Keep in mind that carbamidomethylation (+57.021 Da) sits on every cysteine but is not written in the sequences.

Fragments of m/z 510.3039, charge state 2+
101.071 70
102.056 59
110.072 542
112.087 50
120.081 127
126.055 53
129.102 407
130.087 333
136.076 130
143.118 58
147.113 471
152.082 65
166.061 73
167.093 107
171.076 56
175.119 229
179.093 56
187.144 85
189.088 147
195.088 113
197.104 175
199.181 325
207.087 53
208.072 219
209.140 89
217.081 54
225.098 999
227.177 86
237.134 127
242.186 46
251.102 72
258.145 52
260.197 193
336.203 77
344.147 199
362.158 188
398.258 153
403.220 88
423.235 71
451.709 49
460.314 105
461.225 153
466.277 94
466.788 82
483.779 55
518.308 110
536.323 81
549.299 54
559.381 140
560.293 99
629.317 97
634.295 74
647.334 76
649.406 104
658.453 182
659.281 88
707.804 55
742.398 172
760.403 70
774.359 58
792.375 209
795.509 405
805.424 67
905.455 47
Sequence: SHHVVSLLK
Posterior probability: 0.99
Explained intensity: 65%
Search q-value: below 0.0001
Protein: Long-chain fatty acid transport protein 6 (SLC27A6, Q9Y2P4)
Protein positions: 208-216
Observed mass: 1018.593 Da
Peak annotations: imm H at 110.072 | y1-18 at 129.102 | y1-17 at 130.087 | y1 at 147.113 | a2 at 197.104 | int LL-28 at 199.181 | b2-18 at 207.087 | int HV-28 at 209.140 | b2 at 225.098 | int LL at 227.177 | int HV at 237.134 | y2-18 at 242.186 | y2 at 260.197 | int HVV at 336.203 | b3-18 at 344.147 | b3 at 362.158 | y7(2+) at 398.258 | int HVVS at 423.235 | y4 at 460.314 | b4 at 461.225 | y8(2+) at 466.788 | y5 at 559.381 | b5 at 560.293 | b6-18 at 629.317 | y6 at 658.453 | b7-18 at 742.398 | b7 at 760.403 | y7 at 795.509

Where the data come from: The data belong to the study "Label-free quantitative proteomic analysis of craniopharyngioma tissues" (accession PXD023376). Taxon: Homo sapiens. Experimental condition: material: tumor tissue; clinical group: adamantinomatous craniopharyngioma. For digestion, trypsin was used. These are HCD spectra acquired on Q Exactive Plus.